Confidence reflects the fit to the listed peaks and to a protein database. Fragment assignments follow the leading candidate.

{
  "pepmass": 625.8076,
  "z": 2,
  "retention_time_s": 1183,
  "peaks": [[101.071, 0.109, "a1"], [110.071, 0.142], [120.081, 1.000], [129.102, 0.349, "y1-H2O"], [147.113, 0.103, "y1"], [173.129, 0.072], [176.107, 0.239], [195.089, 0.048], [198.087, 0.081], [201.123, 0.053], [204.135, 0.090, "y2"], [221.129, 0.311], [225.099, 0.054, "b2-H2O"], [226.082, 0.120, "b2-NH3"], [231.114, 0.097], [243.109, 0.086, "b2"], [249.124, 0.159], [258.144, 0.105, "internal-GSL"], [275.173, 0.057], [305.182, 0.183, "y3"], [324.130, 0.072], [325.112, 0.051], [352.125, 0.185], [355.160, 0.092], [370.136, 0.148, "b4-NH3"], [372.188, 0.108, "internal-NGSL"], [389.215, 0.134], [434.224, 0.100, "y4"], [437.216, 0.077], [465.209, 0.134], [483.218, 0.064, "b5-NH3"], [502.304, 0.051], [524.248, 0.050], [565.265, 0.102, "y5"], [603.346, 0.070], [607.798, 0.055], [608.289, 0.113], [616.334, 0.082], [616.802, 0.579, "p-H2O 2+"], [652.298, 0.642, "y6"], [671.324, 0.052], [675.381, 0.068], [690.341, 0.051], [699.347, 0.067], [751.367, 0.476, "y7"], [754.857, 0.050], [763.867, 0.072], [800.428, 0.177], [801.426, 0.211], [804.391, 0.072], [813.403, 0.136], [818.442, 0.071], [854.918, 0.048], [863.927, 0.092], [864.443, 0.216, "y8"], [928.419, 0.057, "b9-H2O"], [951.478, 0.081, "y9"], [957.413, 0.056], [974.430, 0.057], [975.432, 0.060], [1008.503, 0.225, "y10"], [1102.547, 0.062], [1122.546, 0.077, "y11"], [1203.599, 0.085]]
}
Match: QNGSLVSMETGK (prob. 99%)
Modified residues: none
Formula: C50H87N15O20S
Backbone bonds with an ion: 11 of 11
Measured neutral mass: 1249.601 Da

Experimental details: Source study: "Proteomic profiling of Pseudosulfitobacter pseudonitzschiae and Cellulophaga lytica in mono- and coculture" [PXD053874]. The study covers Cellulophaga lytica and Pseudosulfitobacter pseudonitzschiae. Experimental condition: material: cells from agar colonies; medium: RMAR agar (1.2% agar). Protease used: trypsin. The mass spectrometer used was Orbitrap Exploris 480, with HCD as the fragmentation method.